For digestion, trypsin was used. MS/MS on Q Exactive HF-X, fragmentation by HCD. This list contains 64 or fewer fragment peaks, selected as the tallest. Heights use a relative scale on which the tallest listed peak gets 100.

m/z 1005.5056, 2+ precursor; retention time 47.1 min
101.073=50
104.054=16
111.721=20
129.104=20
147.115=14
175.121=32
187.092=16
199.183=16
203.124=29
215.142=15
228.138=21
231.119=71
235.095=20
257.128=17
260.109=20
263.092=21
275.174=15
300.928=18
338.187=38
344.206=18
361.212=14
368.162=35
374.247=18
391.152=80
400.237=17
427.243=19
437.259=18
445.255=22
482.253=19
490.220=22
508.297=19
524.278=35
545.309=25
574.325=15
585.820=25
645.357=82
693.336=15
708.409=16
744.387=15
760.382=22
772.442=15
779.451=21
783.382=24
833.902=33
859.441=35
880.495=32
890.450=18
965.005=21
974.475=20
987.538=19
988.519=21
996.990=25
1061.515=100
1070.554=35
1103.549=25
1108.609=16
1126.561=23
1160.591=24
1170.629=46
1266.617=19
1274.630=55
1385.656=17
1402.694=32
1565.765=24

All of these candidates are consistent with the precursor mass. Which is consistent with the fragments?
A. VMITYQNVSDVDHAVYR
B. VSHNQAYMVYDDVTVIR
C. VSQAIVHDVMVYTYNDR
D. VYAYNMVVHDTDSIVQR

A. Matches (b and y ions) = 19 for A, 1 for B, 1 for C and 1 for D.

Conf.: confident
Assignments:
m/z 175.121: y1
m/z 338.187: y2
m/z 437.259: y3
m/z 508.297: y4
m/z 645.357: y5
m/z 760.382: y6
m/z 859.441: y7
m/z 974.475: y8
m/z 1061.515: y9
m/z 1160.591: y10
m/z 1274.630: y11
m/z 1402.694: y12
m/z 1565.765: y13
m/z 783.382: y13++
m/z 833.902: y14++
m/z 890.450: y15++
m/z 231.119: b2
m/z 344.206: b3
m/z 445.255: b4
m/z 1385.656: y12-NH3
m/z 693.336: y12-NH3++
m/z 427.243: b4-H2O
m/z 203.124: a2
m/z 996.990: p-NH3++
m/z 215.142: int(IT)
m/z 101.073: imm. Q
m/z 104.054: imm. M